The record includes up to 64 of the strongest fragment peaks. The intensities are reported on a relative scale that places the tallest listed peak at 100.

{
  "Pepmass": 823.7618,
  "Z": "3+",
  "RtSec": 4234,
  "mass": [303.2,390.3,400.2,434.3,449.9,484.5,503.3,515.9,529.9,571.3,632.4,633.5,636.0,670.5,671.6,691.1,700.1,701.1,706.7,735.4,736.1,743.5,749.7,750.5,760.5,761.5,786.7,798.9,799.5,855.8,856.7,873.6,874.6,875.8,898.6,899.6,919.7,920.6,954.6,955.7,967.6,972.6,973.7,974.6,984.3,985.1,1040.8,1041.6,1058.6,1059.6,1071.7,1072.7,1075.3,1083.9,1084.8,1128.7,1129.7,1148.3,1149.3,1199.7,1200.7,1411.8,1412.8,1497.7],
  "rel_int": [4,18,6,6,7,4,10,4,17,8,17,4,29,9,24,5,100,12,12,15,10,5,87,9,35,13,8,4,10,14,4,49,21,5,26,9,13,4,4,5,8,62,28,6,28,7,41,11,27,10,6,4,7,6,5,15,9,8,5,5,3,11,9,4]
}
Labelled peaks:
* 303.2 = y2 +QR
* 390.3 = y3 +S
* 503.3 = y4 +L
* 632.4 = y5 +E
* 760.5 = y6 +Q
* 873.6 = y7 +I
* 972.6 = y8 +V
* 1071.7 = y9 +V
* 1128.7 = y10 +G
* 1199.7 = y11 +A
* 1411.8 = y13 +PD
* 706.7 = y13 2+
* 786.7 = y14 2+ +C[Carbamidomethyl]
* 434.3 = b1 +[iTRAQ8plex]-E
* 571.3 = b2 +H
* 670.5 = b3 +V
* 799.5 = b4 +E
* 400.2 = b4 2+
* 898.6 = b5 +V
* 449.9 = b5 2+
* 1058.6 = b6 +C[Carbamidomethyl]
* 529.9 = b6 2+
* 636.0 = b8 2+ +PD
* 671.6 = b9 2+ +A
* 700.1 = b10 2+ +G
* 1497.7 = b11 +V
* 749.7 = b11 2+
* 798.9 = b12 2+ +V
* 855.8 = b13 2+ +I
* 919.7 = b14 2+ +Q
* 984.3 = b15 2+ +E
* 1040.8 = b16 2+ +L
* 1148.3 = b18 2+ +SQ
* 743.5 = y6-NH3
* 954.6 = y8-H2O
* 1075.3 = b17-H2O 2+
* 633.5 = y5 isotope
* 761.5 = y6 isotope
* 874.6 = y7 isotope
* 899.6 = b5 isotope
* 973.7 = y8 isotope
* 1059.6 = b6 isotope
* 1072.7 = y9 isotope
* 1129.7 = y10 isotope
* 1200.7 = y11 isotope
* 1412.8 = y13 isotope
Likeliest peptide: [iTRAQ8plex]-EHVEVC[Carbamidomethyl]PDAGVVIQELSQR
P(correct): 99%
Alternative assignments: -
Modified residues: an iTRAQ 8-plex tag on the N-terminus and carbamidomethylation on C6
Molecular formula: C98[13C]7H173N30[15N]O35S
Monoisotopic mass: 2468.2636 Da
Precursor mass error: -0.0 ppm
Explained intensity: 87%
Backbone bonds with an ion: 17 of 18
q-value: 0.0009
From protein: Protein arginine methyltransferase NDUFAF7, mitochondrial (Ndufaf7, Q5XI79)
Neutral mass: 2468.264 Da
Order not shown by the fragments: P7-D8

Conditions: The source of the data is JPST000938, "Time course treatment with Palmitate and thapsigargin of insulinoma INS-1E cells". The analysed material came from Rattus rattus. Conditions of this sample: material: INS-1E insulinoma cells; strain: INS-1E. Peptides were generated by digestion with trypsin. Spectra were recorded on LTQ Orbitrap Velos using CID fragmentation. Expect fragment mass errors of up to 0.5 m/z.